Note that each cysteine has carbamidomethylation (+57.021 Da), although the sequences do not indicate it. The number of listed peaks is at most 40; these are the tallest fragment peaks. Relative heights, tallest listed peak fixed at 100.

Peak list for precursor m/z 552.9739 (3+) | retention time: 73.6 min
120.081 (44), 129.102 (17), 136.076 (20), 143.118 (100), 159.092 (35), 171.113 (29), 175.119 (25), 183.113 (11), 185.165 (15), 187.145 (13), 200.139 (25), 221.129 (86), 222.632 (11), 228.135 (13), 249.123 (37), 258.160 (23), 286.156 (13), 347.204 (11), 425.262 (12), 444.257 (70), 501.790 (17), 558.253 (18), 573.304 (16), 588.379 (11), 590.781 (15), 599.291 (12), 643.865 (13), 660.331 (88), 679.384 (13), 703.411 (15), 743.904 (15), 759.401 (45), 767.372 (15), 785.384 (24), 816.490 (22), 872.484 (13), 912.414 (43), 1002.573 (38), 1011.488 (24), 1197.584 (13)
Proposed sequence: GIEAGNIWLDKLTAR 0.99
PTMs: none; Molecular formula: C74H121N21O22; Monoisotopic mass: 1655.8995 Da; Precursor mass error: +0.2 ppm; Intensity explained: 32%; Protein's organism: Dicentrarchus labrax; Precursor neutral mass: 1655.900 Da
Marked peaks:
a2	143.12
imm. W	159.09
b2	171.11
y1	175.12
y3	347.20
y8 2+	501.79
y5	588.38
y11 2+	643.87
y12 2+	679.38
y6	703.41
y13 2+	743.90
y7	816.49
y8	1002.57
Further peaks fit a co-eluting peptide: QVPTVMEIVSEPATR (3+, m/z 552.96): b2 228.14, y4 444.26, y6 660.33, y7 759.40, b7 785.38, y8 872.48

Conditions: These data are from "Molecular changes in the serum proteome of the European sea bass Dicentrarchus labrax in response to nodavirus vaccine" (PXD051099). Material from Dicentrarchus labrax was analysed. The sample: material: blood serum. The protease here was trypsin. Instrument used: Orbitrap Exploris 480.